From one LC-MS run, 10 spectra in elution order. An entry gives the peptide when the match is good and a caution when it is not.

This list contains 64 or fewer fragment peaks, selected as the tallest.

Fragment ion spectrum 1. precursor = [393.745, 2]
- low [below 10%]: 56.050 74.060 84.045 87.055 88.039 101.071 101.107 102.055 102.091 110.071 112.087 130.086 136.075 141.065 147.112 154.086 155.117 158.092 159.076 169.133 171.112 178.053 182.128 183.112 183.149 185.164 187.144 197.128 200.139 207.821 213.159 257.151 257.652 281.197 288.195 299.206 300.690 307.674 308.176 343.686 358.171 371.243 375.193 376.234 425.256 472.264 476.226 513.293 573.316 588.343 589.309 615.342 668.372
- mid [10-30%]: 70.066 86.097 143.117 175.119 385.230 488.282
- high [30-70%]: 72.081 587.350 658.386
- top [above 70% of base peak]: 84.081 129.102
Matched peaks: 72.08 = imm(V), 84.05 = imm(E-H2O), 84.08 = imm(K-NH3), 86.10 = imm(L/I), 101.11 = a1, 102.06 = imm(E), 112.09 = imm(R-NH3), 158.09 = y1-NH3, 175.12 = y1, 182.13 = b2-H2O, 183.11 = b2-NH3, 200.14 = b2, 281.20 = b3-H2O, 299.21 = b3, 358.17 = y3-NH3, 385.23 = parent-NH3++, 488.28 = y4, 587.35 = y5, 658.39 = y6
Best hit: KAVLAER
Match probability: 99%
PTMs: none
Species: Amycolatopsis mediterranei

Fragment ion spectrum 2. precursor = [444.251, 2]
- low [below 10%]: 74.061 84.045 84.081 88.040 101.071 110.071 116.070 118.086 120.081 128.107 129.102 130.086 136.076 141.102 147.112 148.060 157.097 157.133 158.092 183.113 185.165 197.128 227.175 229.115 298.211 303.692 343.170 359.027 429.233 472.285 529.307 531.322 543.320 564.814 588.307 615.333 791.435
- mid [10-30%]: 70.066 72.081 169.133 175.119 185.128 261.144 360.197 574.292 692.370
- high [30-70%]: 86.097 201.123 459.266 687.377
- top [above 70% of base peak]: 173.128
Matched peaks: 72.08 = imm(V), 74.06 = a1, 86.10 = imm(L/I), 88.04 = imm(D), 129.10 = VG-CO internal, 157.10 = VG internal, 158.09 = y1-NH3, 173.13 = a2, 175.12 = y1, 183.11 = b2-H2O, 201.12 = b2, 229.12 = LD internal, 343.17 = y4-NH3, 360.20 = y4, 429.23 = b4, 459.27 = y5, 574.29 = y6, 687.38 = y7
Best hit: TVLDVGGAR
Match probability: 99%
PTMs: none
Species: Amycolatopsis mediterranei

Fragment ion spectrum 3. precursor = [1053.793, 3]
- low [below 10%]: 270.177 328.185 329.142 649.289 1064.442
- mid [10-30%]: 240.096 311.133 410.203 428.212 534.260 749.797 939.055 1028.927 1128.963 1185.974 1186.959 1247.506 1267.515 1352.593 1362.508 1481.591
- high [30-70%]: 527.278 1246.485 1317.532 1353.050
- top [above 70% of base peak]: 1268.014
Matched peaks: 311.13 = EQA-H2O internal, 328.19 = b3, 329.14 = EQA internal, 428.21 = VEQA internal, 527.28 = b5, 534.26 = y6, 649.29 = y7, 749.80 = y16++, 1185.97 = y24++, 1246.49 = y14, 1247.51 = b24-NH3++, 1267.52 = y25++
Best hit: VVEQAVYDEASGQWVHDGSGSGHDDSGTGGR
Match probability: 90%
PTMs: none
Species: Amycolatopsis mediterranei

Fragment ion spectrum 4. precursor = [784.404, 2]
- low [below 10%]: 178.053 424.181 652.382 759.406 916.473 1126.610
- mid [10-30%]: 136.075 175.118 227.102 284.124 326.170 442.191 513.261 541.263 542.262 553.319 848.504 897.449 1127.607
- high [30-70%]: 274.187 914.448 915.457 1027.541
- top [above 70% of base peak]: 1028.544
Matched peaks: 175.12 = y1, 274.19 = y2, 284.12 = GPE internal, 326.17 = PEV internal, 424.18 = b5-H2O, 442.19 = b5, 541.26 = b6, 914.45 = y8, 1027.54 = y9, 1126.61 = y10
Best hit: TGGPEVLEPAEVDVR
Match probability: 90%
PTMs: none
Species: Amycolatopsis mediterranei

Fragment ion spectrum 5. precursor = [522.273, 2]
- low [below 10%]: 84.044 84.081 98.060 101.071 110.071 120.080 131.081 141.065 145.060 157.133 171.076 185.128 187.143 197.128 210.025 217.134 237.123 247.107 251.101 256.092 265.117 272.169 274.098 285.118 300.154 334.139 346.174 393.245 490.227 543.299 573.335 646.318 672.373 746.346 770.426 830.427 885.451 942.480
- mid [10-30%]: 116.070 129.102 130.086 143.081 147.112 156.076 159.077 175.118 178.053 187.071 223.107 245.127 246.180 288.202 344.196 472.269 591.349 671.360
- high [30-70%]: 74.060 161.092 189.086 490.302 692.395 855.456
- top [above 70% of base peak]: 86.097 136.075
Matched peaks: 74.06 = a1, 84.08 = imm(K-NH3), 120.08 = imm(F), 129.10 = y1-H2O, 130.09 = y1-NH3, 136.08 = imm(Y), 147.11 = y1, 161.09 = a2, 171.08 = b2-H2O, 189.09 = b2, 217.13 = PF-CO internal, 223.11 = SY-CO internal, 237.12 = YT-CO internal, 245.13 = PF internal, 246.18 = y2, 247.11 = YT-H2O internal, 251.10 = SY internal, 265.12 = YT internal, 300.15 = TTP internal, 334.14 = b3-H2O, 344.20 = PFV internal, 346.17 = TPF internal, 393.25 = y3, 490.30 = y4, 573.34 = y5-H2O, 591.35 = y5, 692.40 = y6, 855.46 = y7, 942.48 = y8
Best hit: TSYTTPFVK
Match probability: 99%
PTMs: none
Species: Amycolatopsis mediterranei

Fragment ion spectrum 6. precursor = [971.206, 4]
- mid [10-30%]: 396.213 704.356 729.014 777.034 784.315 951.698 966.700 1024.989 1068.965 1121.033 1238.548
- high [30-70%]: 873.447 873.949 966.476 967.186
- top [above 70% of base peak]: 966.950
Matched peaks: 396.21 = y6++, 704.36 = y12++, 784.32 = b8, 873.45 = y15++, 873.95 = y15++ isotope, 966.48 = y17++, 966.70 = parent-H2O++++, 966.95 = parent-NH3++++, 1068.97 = b22++, 1121.03 = y20++
Best hit: GTTASNDHGEAEISLASGHDGEPQLPGTFVDYEARPR
Match probability: 60%
Alternative assignments: something else [40%]

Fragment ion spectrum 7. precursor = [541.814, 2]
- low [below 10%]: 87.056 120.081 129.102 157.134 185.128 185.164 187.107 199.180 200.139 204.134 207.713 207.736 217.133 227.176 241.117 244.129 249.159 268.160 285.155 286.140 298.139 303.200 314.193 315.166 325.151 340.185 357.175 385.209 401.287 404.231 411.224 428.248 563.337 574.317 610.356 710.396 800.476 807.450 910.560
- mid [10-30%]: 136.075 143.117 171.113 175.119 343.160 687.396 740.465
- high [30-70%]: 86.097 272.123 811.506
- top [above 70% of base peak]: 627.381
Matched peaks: 86.10 = imm(L/I), 143.12 = VA-CO internal, 157.13 = AL-CO internal, 171.11 = VA internal, 175.12 = y1, 185.13 = AL internal, 199.18 = LL-CO internal, 227.18 = LL internal, 244.13 = a3, 272.12 = b3, 286.14 = DVA internal, 314.19 = y5++, 315.17 = a4, 325.15 = b4-H2O, 340.19 = LPE internal, 343.16 = b4, 401.29 = y3, 411.22 = ALPE internal, 610.36 = y5-NH3, 627.38 = y5, 740.47 = y6, 811.51 = y7
Best hit: GDVALPELLR
Match probability: 99%
PTMs: none
Species: Amycolatopsis mediterranei

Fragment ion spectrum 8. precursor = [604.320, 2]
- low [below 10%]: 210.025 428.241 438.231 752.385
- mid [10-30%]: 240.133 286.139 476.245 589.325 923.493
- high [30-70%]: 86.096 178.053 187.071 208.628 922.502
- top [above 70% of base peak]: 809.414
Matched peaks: 86.10 = imm(L/I), 187.07 = b2, 286.14 = b3, 438.23 = b5-H2O, 476.25 = y4, 589.33 = y5, 752.39 = y6, 809.41 = y7, 922.50 = y8
Best hit: EGVLGYLETAR
Match probability: 99%
PTMs: none
Species: Amycolatopsis mediterranei

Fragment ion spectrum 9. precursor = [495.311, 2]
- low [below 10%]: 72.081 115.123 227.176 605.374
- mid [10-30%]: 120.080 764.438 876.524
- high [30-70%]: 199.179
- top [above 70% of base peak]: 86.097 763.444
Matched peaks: 72.08 = imm(V), 86.10 = imm(L/I), 120.08 = imm(F), 199.18 = a2, 227.18 = b2, 605.37 = y5, 763.44 = y7, 876.52 = y8
Best hit: LLGTAVFIR
Match probability: 90%
PTMs: none
Species: Amycolatopsis mediterranei

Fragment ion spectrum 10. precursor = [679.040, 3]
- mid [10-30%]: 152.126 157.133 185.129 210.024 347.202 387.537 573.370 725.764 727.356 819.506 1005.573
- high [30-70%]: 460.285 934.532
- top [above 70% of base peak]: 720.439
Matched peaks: 157.13 = a2, 185.13 = b2, 347.20 = y3, 460.29 = y4, 573.37 = y5, 720.44 = y6, 727.36 = b8-H2O, 819.51 = y7, 934.53 = y8, 1005.57 = y9
Best hit: LATGDSTVLTAADVFLLATR
Match probability: 90%
PTMs: none
Species: Amycolatopsis mediterranei

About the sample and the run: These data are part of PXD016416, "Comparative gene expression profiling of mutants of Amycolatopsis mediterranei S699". In terms of species, the sample is from Amycolatopsis mediterranei S699. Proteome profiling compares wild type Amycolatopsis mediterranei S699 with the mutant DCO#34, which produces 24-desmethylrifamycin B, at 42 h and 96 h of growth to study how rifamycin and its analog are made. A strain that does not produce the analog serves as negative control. Sample details: material: cells. The protease here was trypsin. Run on Q Exactive.